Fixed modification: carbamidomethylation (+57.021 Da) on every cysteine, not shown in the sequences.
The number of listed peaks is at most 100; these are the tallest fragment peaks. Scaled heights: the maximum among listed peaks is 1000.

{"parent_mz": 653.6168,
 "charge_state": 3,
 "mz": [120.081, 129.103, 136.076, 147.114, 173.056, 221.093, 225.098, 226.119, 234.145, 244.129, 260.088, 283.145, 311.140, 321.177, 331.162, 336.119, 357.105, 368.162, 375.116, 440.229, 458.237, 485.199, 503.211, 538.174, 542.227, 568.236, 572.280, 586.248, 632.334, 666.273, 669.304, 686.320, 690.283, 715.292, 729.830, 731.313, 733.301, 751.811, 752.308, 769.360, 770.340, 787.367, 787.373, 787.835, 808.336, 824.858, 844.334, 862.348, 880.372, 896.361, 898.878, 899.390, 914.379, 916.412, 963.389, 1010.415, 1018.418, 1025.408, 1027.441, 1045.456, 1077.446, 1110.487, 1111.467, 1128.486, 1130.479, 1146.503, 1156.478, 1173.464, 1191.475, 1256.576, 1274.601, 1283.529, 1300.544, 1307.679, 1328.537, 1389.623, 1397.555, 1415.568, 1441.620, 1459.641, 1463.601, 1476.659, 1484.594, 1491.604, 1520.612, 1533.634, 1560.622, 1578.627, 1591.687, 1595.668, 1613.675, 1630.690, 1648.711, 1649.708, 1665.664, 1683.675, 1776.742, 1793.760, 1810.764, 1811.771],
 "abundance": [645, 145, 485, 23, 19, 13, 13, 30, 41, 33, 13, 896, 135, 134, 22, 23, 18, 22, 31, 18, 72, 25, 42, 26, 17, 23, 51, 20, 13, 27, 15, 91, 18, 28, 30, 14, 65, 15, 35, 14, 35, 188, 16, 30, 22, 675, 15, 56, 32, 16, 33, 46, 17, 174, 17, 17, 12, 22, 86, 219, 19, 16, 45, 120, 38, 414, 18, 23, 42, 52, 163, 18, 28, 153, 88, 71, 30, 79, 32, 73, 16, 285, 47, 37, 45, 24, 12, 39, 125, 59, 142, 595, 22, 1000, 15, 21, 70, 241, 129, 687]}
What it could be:
1. FYGDSDKTEETNNHSSK (confidence 99%)
Molecular formula: C81H119N23O34
Calculated mass: 1957.8290 Da
Matched intensity: 71%
Precursor neutral mass: 1957.829 Da
Assignments: immonium F at 120.081; y1-H2O at 129.103; immonium Y at 136.076; y1 at 147.114; internal GD at 173.056; internal YG at 221.093; internal HS at 225.098; y2 at 234.145; internal DK at 244.129; internal GDS at 260.088; a2 at 283.145; b2 at 311.140; y3 at 321.177; internal SDK at 331.162; internal YGD at 336.119; b3 at 368.162; internal GDSD at 375.116; y4-H2O at 440.229; y4 at 458.237; y5 at 572.280; y6 at 686.320; y13-H2O++ at 729.830; y7-H2O at 769.360; y7-NH3 at 770.340; y7 at 787.367; y14-NH3++ at 787.835; y15++ at 824.858; y8-NH3 at 899.390; y8 at 916.412; y9-H2O at 1027.441; y9 at 1045.456; y10-H2O at 1128.486; y10 at 1146.503; y11 at 1274.601; y12 at 1389.623; y13-NH3 at 1459.641; y13 at 1476.659; b13-NH3 at 1484.594; y14 at 1591.687; y15-H2O at 1630.690; y15 at 1648.711; y16-H2O at 1793.760; y16 at 1811.771

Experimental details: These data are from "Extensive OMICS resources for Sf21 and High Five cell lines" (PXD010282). The study's record names Spodoptera frugiperda and Trichoplusia ni. Sample details: strain: High Five; material: cells; extract: tryptic peptides, high pH reversed-phase prefractionated; method: MaxQuant Andromeda peak list, HCD FTMS. Protease: trypsin. Fragments with a clear isotope pattern were recalculated as singly charged ions.